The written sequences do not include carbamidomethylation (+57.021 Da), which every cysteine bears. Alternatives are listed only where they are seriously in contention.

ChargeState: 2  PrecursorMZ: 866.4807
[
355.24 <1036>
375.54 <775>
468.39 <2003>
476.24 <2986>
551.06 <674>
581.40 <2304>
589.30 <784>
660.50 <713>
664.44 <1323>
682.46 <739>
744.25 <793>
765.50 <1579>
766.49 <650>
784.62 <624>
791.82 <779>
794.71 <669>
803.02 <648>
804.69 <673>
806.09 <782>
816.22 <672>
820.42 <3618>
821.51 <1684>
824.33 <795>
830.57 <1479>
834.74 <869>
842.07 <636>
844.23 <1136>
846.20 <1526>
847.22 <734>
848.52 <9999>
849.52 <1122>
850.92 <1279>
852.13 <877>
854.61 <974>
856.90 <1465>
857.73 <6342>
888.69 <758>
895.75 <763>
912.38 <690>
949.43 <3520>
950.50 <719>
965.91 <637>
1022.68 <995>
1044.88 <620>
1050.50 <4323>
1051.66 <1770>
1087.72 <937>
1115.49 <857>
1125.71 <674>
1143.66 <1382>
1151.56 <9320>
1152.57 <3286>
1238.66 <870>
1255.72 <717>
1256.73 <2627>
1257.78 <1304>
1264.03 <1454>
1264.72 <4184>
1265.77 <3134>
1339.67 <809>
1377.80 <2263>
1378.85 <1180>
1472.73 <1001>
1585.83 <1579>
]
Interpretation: IAGLLLTTECAITDIK [99%]
Elemental formula: C76H134N18O25S; Monoisotopic mass: 1730.9488 Da; Bond coverage: 11 of 15; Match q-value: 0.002; Protein match: Chaperonin GroEL (groEL, P0C923); Species: Borreliella burgdorferi; Peptide ends: one end was not made by the enzyme; Order taken from the database: I1-L4, T13-D14
Marked peaks: 1151.56 is y10, 857.73 is parent-H2O(2+), 1050.50 is y9, 1264.72 is y11, 820.42 is y7, 949.43 is y8, 1152.57 is y10 isotope, 1265.77 is y11 isotope, 476.24 is y4, 1256.73 is b12, 581.40 is b6, 1377.80 is y12, 468.39 is b5, 1051.66 is y9 isotope, 821.51 is y7 isotope, 765.50 is b8-H2O, 1585.83 is b15, 1143.66 is b11, 664.44 is b7-H2O, 1257.78 is b12 isotope, 1378.85 is y12 isotope, 355.24 is b4, 1472.73 is b14, 1238.66 is b12-H2O, 1339.67 is b13-H2O, 589.30 is y5, 682.46 is b7, 950.50 is y8 isotope, 660.50 is y6, 1125.71 is b11-H2O

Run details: Sample source (organism): Borreliella burgdorferi. The sample: run type: fraction series; strain: B31-5A4; material: cell lysate; medium: BSK-II medium; extract: glycerol gradient 10-40% fraction; fraction: fraction 7. The proteins had been digested by trypsin. Instrument: LTQ Orbitrap Velos (fragmentation by CID). Expect fragment mass errors of up to 0.5 m/z.